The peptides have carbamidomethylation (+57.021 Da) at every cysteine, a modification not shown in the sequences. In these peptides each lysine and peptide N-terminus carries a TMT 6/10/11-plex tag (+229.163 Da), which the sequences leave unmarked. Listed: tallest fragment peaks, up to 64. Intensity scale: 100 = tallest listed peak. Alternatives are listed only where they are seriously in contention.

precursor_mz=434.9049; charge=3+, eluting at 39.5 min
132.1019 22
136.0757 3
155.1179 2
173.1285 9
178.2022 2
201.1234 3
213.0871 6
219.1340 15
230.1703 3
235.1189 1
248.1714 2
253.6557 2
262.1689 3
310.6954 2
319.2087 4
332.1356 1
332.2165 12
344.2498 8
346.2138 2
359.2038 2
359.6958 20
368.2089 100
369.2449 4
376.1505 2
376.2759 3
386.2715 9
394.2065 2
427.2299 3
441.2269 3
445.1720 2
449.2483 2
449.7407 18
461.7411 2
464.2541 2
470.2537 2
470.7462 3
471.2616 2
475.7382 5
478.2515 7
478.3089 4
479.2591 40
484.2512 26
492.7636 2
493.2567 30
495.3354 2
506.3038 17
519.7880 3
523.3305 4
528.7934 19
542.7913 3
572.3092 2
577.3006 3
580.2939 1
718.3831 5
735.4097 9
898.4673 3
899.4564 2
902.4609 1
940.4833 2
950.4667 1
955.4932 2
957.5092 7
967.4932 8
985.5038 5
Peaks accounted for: y1 +L (132.10); y2 +S (219.13); b1 +R (386.27); b2 +H (523.33); b2++ (262.17); b3++ +P (310.70); b4 +D (735.41); b4++ (368.21); b5 +Y (898.47); b5++ (449.74); b6 +S (985.50); b6++ (493.26); b7++ +V (542.79); y2-H2O (201.12); b2-NH3 (506.30); b2-NH3++ (253.66); b4-NH3 (718.38); b4-H2O++ (359.20); b4-NH3++ (359.70); b5-NH3++ (441.23); b6-H2O (967.49); b6-H2O++ (484.25); b8-H2O++ (577.30); a2 (495.34); a6 (957.51); int(PD) (213.09); int(HP) (235.12); int(PDY) (376.15); imm(Y) (136.08); cleaved tag (230.17)
Putative peptide: RHPDYSVSL, probability 0.99
Formula: C55[13C]4H92N15[15N]O17 | Error: -0.2 ppm | Bond coverage: 8 of 8 | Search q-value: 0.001 | Protein match: Albumin (Alb, P07724) | Organism: Mus musculus | Stretches of unproven order: none

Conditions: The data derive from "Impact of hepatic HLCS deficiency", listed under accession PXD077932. The sample derives from Mus musculus. Sample conditions: run type: fraction series; material: liver; genotype: Hlcs floxed; time: 24 h fasted; tmt mix: eGFP-injected control and iCre-injected Hlcs liver knockout; fraction: 19. Proteolysis: trypsin. Fragmentation: HCD; instrument: Orbitrap Fusion Lumos.